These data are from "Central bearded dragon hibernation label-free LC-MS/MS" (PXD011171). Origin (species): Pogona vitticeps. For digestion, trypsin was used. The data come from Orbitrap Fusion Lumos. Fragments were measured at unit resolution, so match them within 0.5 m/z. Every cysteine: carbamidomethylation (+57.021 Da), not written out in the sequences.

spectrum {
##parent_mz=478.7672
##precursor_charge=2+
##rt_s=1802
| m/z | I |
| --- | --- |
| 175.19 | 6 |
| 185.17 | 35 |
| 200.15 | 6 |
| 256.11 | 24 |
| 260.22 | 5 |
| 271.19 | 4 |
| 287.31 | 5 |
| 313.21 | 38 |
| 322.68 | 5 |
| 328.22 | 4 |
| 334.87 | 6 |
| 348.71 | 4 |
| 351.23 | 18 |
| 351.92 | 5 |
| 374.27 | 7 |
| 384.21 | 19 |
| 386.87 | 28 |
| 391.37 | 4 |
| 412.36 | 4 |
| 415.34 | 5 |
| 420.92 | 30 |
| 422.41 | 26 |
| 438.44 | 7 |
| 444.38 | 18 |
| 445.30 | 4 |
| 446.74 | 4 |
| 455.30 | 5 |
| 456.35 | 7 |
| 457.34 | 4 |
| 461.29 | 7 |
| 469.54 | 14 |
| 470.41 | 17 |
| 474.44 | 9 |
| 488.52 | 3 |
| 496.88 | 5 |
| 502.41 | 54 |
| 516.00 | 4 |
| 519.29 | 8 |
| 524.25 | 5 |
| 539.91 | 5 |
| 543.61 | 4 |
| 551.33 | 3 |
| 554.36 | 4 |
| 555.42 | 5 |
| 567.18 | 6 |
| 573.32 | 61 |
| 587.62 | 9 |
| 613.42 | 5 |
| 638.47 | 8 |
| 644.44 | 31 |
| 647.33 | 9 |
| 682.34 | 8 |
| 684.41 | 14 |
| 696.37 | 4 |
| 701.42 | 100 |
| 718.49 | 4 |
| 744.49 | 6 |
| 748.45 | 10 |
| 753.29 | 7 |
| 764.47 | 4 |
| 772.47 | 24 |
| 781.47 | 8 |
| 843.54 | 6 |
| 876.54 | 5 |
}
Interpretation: (+42.01)-AAAGAAGAARK [confident, 99%]
Modifications: acetylation on the N-terminus | Chemical formula: C39H69N15O13 | Theoretical neutral mass: 955.5199 Da | Precursor mass error: -0.1 ppm | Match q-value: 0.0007 | Protein's organism: Pogona vitticeps | Measured neutral mass: 955.520 Da | Residues the ladder does not order: A9-K11
Assignments:
185.17 → b2
256.11 → b3
313.21 → b4
322.68 → y7^2
351.23 → y8^2
374.27 → y3
384.21 → b5
386.87 → y9^2
422.41 → y10^2
445.30 → y4
455.30 → b6
469.54 → precursor-18^2
502.41 → y5
573.32 → y6
644.44 → y7
684.41 → y8-17
701.42 → y8
772.47 → y9
843.54 → y10